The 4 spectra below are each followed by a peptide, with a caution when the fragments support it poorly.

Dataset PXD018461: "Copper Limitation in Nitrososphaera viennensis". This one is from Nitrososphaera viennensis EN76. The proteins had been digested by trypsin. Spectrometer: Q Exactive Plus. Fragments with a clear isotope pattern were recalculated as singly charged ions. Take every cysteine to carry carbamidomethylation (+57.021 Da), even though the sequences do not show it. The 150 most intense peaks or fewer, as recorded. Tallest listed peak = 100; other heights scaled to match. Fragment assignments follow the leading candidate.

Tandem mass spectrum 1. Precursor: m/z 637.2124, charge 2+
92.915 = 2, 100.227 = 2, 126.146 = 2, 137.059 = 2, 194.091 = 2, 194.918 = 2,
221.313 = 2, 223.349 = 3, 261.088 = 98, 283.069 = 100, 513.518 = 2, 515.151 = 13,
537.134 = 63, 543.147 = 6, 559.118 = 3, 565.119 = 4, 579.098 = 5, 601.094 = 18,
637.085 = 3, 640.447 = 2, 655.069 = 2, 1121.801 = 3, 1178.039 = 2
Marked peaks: none made
Proposed sequence: no reliable match

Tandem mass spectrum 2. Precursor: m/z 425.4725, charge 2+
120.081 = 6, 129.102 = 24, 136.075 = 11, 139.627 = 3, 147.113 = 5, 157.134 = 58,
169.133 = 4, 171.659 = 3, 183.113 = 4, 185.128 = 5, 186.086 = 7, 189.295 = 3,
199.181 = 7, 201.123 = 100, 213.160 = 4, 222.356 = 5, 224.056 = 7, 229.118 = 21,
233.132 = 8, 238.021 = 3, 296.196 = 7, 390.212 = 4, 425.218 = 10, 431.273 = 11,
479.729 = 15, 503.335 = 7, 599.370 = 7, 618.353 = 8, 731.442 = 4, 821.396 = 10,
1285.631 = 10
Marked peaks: none made
Proposed sequence: no peptide assigned

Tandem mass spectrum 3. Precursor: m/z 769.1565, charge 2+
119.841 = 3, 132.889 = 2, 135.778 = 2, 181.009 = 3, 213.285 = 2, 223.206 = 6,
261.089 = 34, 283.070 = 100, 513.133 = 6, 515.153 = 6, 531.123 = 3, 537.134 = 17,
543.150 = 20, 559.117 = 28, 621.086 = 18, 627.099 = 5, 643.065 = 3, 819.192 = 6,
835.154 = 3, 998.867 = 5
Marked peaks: none made
Proposed sequence: unassigned

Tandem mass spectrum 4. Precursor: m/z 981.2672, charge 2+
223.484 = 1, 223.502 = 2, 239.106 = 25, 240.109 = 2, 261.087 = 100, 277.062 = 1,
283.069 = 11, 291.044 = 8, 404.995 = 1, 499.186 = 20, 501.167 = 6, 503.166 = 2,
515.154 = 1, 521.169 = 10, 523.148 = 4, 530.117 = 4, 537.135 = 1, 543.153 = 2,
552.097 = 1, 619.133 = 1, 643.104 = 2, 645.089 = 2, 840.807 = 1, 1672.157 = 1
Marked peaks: none made
Proposed sequence: not identified